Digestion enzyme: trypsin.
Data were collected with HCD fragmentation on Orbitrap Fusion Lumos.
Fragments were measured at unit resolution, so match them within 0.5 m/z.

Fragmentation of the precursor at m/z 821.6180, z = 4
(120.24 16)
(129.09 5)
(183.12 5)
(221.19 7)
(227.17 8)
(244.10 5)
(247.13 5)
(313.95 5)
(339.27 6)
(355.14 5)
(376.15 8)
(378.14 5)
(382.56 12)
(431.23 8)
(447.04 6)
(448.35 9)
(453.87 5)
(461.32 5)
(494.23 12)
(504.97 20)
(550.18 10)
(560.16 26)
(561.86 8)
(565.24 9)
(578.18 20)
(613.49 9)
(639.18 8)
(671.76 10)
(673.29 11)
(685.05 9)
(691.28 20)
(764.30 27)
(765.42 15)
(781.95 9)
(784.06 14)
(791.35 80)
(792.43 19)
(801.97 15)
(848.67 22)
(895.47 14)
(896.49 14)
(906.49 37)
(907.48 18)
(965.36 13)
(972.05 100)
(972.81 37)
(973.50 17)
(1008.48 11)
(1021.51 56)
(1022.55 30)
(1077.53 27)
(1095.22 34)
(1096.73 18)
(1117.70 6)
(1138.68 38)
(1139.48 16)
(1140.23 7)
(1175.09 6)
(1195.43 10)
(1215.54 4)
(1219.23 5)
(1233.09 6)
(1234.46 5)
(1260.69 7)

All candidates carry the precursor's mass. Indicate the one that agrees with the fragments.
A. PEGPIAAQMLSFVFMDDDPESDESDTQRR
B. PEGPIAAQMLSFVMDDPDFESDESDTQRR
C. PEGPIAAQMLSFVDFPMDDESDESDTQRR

B, namely PEGPIAAQMLSFVMDDPDFESDESDTQRR. The counts of b and y ions that match are 14 for A, 18 for B and 15 for C.

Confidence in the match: high
Labelled peaks: 560.16 -> y4; 791.35 -> y13^2+; 848.67 -> y14^2+; 906.49 -> y15^2+; 972.05 -> y16^2+; 1021.51 -> y17^2+; 1138.68 -> y19^2+; 1195.43 -> y20^2+; 1260.69 -> y21^2+; 227.17 -> b2; 494.23 -> b5; 565.24 -> b6; 764.30 -> b8; 895.47 -> b9; 1008.48 -> b10; 313.95 -> y2-NH3; 1077.53 -> b11-H2O; 1095.22 -> y18^2+ or b11; 765.42 -> b8 iso1